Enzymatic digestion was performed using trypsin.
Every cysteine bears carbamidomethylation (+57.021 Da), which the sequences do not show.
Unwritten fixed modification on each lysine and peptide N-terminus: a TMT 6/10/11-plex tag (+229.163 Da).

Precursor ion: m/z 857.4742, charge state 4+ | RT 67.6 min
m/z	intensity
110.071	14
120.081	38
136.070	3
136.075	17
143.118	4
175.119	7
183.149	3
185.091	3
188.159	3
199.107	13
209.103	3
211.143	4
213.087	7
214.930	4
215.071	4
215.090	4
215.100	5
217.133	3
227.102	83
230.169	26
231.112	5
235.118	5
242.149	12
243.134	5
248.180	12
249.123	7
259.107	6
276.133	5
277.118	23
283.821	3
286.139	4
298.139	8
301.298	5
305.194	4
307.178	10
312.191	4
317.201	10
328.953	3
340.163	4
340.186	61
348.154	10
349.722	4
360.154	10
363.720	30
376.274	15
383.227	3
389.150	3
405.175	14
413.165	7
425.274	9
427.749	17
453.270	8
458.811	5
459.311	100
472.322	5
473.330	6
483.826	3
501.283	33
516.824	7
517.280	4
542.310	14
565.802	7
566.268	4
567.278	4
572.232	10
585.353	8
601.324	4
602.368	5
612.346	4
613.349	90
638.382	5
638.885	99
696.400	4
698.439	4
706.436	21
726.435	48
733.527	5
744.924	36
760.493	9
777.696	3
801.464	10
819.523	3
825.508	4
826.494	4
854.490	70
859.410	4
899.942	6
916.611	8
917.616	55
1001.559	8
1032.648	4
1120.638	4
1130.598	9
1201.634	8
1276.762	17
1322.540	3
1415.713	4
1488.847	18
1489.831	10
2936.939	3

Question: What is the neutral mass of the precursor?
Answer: A neutral mass of 3425.868 Da follows from (m/z − 1.00728) × 4.

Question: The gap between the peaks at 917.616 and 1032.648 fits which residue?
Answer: Spacing 115.032 -> aspartate (D), residue mass 115.027.

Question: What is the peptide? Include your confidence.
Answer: SPAGAIQFEAVDAPEIIPDPFDPSKK
Confidence in the match: near certain
Runners-up: none

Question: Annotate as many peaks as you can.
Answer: y_1 = 376.27, y_2 = 733.53, y_4 = 917.62, y_4 2+ = 459.31, y_5 = 1032.65, y_5 2+ = 516.82, y_7 = 1276.76, y_7 2+ = 638.89, y_8 2+ = 696.40, y_9 = 1488.85, y_9 2+ = 744.92, y_10 2+ = 801.46, b_1 = 317.20, b_4 = 542.31, b_5 = 613.35, b_6 = 726.44, b_7 = 854.49, b_8 = 1001.56, b_9 = 1130.60, b_10 = 1201.63, a_5 = 585.35, a_6 = 698.44, a_7 = 826.49, internal IP-CO = 183.15, internal PS = 185.09, internal PE-CO = 199.11, internal IP = 211.14, internal PD = 213.09, internal VD = 215.10, internal PE = 227.10, internal IQ = 242.15, internal EI = 243.13, internal FE-CO = 249.12, internal FE-H2O = 259.11, internal QF = 276.13, internal FE = 277.12, internal AVD = 286.14, internal APE = 298.14, internal PEI = 340.19, internal FEA = 348.15, internal DPF = 360.15, internal QFE = 405.18, internal DAPE = 413.17, internal PEII = 453.27, internal PDPFD = 572.23, imm(F) = 120.08, whole tag = 230.17

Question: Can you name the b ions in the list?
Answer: b1, b4, b5, b6, b7, b8, b9 and b10.

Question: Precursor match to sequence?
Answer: The m/z calculates to 857.4746, so the error is -0.4 ppm.